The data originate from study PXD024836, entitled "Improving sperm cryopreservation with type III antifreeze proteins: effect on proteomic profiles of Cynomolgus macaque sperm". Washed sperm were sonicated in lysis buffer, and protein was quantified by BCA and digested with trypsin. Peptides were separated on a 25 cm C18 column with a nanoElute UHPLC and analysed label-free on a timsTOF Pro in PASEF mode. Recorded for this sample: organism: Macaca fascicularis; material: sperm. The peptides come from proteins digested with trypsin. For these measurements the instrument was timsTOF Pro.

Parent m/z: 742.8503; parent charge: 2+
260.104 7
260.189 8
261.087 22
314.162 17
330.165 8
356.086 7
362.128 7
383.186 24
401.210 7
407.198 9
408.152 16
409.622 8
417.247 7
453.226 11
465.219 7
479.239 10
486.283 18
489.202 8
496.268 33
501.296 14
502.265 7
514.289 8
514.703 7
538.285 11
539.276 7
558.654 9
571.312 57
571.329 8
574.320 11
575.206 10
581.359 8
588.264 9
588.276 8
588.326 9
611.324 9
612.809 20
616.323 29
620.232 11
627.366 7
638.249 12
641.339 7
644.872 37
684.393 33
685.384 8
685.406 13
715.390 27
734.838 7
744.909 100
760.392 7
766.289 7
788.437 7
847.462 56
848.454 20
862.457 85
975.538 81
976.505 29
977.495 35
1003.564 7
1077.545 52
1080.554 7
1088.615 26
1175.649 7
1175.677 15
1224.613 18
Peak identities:
571.312  y5
684.393  y6 +I
847.462  y7 +Y
976.505  y8 +E
1077.545  y9 +T
539.276  y9++
1224.613  y10 +F
612.809  y10++
261.087  b2 +ME
408.152  b3 +F
638.249  b5 +TE
620.232  b5-H2O
Call: MEFTEYISSHIK [99%]
Modified residues: none | Elemental formula: C67H101N15O21S | Calculated monoisotopic mass: 1483.7017 Da | Explained intensity: 28% | Observed mass: 1483.686 Da | Residues the ladder does not order: M1-E2, S8-K12